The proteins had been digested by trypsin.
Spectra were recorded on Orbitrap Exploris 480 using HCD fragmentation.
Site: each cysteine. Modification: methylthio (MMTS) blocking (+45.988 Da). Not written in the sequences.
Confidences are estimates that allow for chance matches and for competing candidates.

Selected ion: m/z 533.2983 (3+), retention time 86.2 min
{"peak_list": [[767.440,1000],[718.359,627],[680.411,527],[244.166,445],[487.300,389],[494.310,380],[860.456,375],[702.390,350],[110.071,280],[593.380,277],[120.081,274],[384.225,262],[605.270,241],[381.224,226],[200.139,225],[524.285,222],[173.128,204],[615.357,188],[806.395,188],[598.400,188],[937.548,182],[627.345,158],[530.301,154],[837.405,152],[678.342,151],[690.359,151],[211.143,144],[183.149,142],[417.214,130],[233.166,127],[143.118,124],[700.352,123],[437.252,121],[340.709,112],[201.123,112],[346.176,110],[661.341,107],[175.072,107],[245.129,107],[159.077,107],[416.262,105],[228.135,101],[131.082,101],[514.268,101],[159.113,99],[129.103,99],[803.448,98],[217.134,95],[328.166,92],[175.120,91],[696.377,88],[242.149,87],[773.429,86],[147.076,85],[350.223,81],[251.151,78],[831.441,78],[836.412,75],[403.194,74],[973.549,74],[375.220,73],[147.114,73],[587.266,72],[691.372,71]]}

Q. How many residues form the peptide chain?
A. Its length is 15 residues.

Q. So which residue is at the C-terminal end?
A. The residue is lysine (K).

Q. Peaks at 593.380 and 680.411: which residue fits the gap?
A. The difference is 87.031, which corresponds to serine (S), residue mass 87.032.

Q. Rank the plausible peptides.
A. {"LPFTAMGISSVIHPK": 0.99}

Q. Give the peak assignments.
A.
- 110.071: imm. H
- 120.081: imm. F
- 129.103: y1-18
- 147.076: int SS-28
- 147.114: y1
- 173.128: int IS-28
- 175.072: int SS
- 183.149: a2
- 201.123: int IS
- 211.143: b2
- 217.134: int PF-28
- 244.166: y2
- 245.129: int PF
- 251.151: int IH
- 328.166: int PFT-18
- 340.709: y6^2
- 346.176: int PFT
- 375.220: y7-18^2
- 381.224: y3
- 384.225: y7^2
- 417.214: int PFTA
- 437.252: int SVIH
- 494.310: y4
- 530.301: b5
- 593.380: y5
- 661.341: b6
- 680.411: y6
- 700.352: b7-18
- 718.359: b7
- 767.440: y7
- 803.448: a8
- 831.441: b8
- 937.548: y9
Likely interfering peptide: ASLQNLLSASQAQLR, 3+, precursor 533.97. Ions: b2 159.077, y1 175.120, y3 416.262, y4 487.300, y5 615.357, b6 627.345, y6 702.390, y7 773.429, y8 860.456, y9 973.549